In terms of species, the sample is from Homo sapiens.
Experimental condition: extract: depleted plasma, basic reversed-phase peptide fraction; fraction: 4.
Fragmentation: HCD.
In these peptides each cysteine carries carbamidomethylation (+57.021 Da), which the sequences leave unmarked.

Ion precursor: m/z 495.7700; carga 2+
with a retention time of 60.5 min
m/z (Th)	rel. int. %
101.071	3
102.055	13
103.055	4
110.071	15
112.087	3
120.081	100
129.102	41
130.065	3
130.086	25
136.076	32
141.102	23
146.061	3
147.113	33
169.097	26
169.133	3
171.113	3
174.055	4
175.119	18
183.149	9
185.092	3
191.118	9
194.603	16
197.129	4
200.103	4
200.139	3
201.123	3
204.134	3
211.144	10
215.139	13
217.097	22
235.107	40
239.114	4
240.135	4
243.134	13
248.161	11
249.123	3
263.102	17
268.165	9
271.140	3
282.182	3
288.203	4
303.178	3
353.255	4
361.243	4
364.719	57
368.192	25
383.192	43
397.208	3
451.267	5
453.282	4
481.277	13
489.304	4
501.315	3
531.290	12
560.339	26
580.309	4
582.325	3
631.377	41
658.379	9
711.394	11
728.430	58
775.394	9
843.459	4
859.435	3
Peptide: FDPAAQITK, 0.90
Formula: C45H71N11O14; Calculated monoisotopic mass: 989.5182 Da; Explained intensity: 64%; Species: Homo sapiens; Residues the ladder does not order: none
Labelled peaks: 101.071 is imm. Q, 120.081 is imm. F, 129.102 is y1-H2O+, 130.086 is y1-NH3+, 141.102 is int PA-CO, 147.113 is y1+, 169.097 is int PA, 197.129 is int IT-H2O, 200.103 is int AQ, 215.139 is int IT, 235.107 is a2+, 240.135 is int PAA, 248.161 is y2+, 263.102 is b2+, 271.140 is int AAQ, 361.243 is y3+, 364.719 is y7++, 368.192 is int PAAQ, 481.277 is int PAAQI, 489.304 is y4+, 560.339 is y5+, 582.325 is int PAAQIT, 631.377 is y6+, 728.430 is y7+, 843.459 is y8+